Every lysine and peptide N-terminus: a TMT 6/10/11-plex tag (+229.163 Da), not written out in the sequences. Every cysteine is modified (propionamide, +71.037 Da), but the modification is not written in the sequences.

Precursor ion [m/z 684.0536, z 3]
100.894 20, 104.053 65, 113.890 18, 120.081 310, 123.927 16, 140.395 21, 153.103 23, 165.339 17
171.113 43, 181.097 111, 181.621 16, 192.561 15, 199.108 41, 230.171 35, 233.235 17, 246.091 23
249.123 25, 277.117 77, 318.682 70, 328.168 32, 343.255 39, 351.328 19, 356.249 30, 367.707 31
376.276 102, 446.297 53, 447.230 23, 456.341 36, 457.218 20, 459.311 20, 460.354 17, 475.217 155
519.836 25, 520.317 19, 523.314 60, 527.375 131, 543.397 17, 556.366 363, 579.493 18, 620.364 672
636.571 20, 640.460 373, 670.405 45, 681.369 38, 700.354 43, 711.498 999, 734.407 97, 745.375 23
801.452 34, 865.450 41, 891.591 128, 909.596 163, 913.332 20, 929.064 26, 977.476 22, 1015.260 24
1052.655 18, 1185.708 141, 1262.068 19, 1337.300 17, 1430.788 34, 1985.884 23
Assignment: ILALAPTFEMNPM[+15.9949]K [high, 99%]
Mods: oxidation on M13; Formula: C88[13C]8H158N18[15N]2O24S2; Calculated monoisotopic mass: 2049.1408 Da; Backbone bonds with an ion: 11 of 13; Protein's organism: Mus musculus; Observed mass: 2049.139 Da
What each peak is:
ion	m/z
immonium M	104.053
immonium F	120.081
int PT-CO	171.113
int PT-H2O	181.097
int PT	199.108
intact tag	230.171
int MN	246.091
int TF	249.123
int FE	277.117
b1	343.255
y4++	367.707
y1	376.276
b2	456.341
y2-CH4SO	459.311
int PTFE	475.217
y2	523.314
b3	527.375
y3-CH4SO	556.366
y3	620.364
b4	640.460
y4-CH4SO	670.405
b5	711.498
y4	734.407
y5-CH4SO	801.452
y5	865.450
b7-H2O	891.591
b7	909.596
b9	1185.708
b11	1430.788

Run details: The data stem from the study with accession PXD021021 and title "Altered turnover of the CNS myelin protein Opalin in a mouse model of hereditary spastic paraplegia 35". The analysed material came from Mus musculus. Recorded for this sample: material: brain myelin; mixed conditions: wild type and FA2H knockout at 6, 13 and 17 months. Proteins were proteolysed with trypsin. The peptides were measured on LTQ Orbitrap Velos. The peak lists were processed by MaxQuant, which moves fragments of known charge to their 1+ m/z.